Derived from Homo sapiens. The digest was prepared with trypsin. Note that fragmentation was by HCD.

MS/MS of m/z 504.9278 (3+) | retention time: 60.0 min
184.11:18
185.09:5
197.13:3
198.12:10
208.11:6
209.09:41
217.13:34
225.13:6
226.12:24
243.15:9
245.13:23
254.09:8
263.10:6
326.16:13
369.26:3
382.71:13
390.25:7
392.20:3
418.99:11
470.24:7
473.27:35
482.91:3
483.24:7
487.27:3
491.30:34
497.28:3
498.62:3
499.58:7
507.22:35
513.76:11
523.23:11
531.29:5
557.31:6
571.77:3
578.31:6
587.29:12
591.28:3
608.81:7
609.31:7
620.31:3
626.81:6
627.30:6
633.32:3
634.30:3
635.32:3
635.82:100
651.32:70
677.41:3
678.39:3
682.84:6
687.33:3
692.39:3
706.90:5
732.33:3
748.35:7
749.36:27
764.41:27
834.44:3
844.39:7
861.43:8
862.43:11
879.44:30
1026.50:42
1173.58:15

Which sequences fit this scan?
NKPFFDIC(cam)TSRK
Match probability: 99%

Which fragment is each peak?
390.25 (y3); 491.30 (y4); 651.32 (y5); 326.16 (y5++); 764.41 (y6); 382.71 (y6++); 879.44 (y7); 1026.50 (y8); 513.76 (y8++); 1173.58 (y9); 587.29 (y9++); 635.82 (y10++); 243.15 (b2); 487.27 (b4); 749.36 (b6); 633.32 (y5-H2O); 634.30 (y5-NH3); 861.43 (y7-H2O); 626.81 (y10-H2O++); 627.30 (y10-NH3++); 225.13 (b2-H2O); 226.12 (b2-NH3); 470.24 (b4-NH3); 732.33 (b6-NH3); 217.13 (internal-PF-CO); 245.13 (internal-PF); 263.10 (internal-FD); 392.20 (internal-PFF); 507.22 (internal-PFFD); 620.31 (internal-PFFDI)

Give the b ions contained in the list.
b2, b4 and b6.

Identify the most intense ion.
You are looking at y10++ at m/z 635.82, which corresponds to the last 10 residues (PFFDICTSRK), charge 2+.